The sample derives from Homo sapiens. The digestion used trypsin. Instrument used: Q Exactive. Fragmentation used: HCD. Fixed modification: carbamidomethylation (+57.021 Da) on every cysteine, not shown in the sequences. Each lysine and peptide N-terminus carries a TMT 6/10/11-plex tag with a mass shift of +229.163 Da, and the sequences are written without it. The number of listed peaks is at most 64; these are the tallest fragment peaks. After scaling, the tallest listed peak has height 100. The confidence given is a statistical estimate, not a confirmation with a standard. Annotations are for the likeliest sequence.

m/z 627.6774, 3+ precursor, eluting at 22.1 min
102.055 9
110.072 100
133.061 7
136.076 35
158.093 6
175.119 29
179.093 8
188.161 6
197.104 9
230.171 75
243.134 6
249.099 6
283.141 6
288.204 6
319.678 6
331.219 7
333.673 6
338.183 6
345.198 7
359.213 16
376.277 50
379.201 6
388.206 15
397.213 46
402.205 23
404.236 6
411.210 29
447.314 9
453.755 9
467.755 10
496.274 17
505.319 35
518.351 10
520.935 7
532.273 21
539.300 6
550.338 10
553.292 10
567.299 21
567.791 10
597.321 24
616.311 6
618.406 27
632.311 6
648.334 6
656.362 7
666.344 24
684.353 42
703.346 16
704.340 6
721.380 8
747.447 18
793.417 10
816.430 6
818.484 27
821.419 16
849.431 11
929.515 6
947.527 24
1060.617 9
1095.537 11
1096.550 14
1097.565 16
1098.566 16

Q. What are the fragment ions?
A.
376.277 y1 +K
505.319 y2 +E
618.406 y3 +L
747.447 y4 +E
818.484 y5 +A
947.527 y6 +E
1060.617 y7 +L
359.213 b1 +E
496.274 b2 +H
597.321 b3 +T
684.353 b4 +S
821.419 b5 +H
411.210 b5²⁺
467.755 b6²⁺ +L
532.273 b7²⁺ +E
567.791 b8²⁺ +A
632.311 b9²⁺ +E
929.515 y6-H2O
666.344 b4-H2O
333.673 b4-H2O²⁺
402.205 b5-H2O²⁺
331.219 a1
656.362 a4
793.417 a5
243.134 int LE
338.183 int SHL
102.055 E immonium
110.072 H immonium
230.171 whole tag

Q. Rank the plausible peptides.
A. EHTSHLEAELEK
P(correct): 99%
Lower-ranked matches: n/a

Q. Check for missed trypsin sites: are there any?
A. The peptide contains none.